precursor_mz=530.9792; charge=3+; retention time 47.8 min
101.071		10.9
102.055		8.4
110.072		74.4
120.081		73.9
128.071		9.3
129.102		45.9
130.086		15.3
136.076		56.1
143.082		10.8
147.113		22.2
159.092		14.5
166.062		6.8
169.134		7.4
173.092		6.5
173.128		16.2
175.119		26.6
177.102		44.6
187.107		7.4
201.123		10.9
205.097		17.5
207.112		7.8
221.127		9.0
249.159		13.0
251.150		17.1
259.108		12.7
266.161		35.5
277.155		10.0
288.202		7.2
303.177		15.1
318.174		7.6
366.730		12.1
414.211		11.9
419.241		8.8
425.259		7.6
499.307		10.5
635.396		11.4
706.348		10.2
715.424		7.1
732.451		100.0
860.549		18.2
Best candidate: GFIYIHKPPLHIR
Est. probability: 0.99
Formula: C78H119N21O15 | Calculated mass: 1589.9195 Da | Mass error: -2.3 ppm | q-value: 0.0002 | Protein match: FACT complex subunit Ssrp1 (Ssrp, Q05344) | Protein's organism: Drosophila melanogaster | Residues whose order the peaks leave open: G1-F2, I3-I5, P9-L10
Annotation:
- imm(H), 110.072
- imm(F), 120.081
- imm(Y), 136.076
- y1, 175.119
- a2, 177.102
- b2, 205.097
- int(IY-CO), 249.159
- int(IH), 251.150
- int(HK), 266.161
- int(IY), 277.155
- y2, 288.202
- y6²⁺, 366.730
- int(YIH), 414.211
- y3, 425.259
- y8²⁺, 499.307
- y5, 635.396
- y6-NH3, 715.424
- y6, 732.451
- y7, 860.549

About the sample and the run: Taxonomy: Drosophila melanogaster. Enzyme: trypsin. Instrument: Q Exactive, HCD.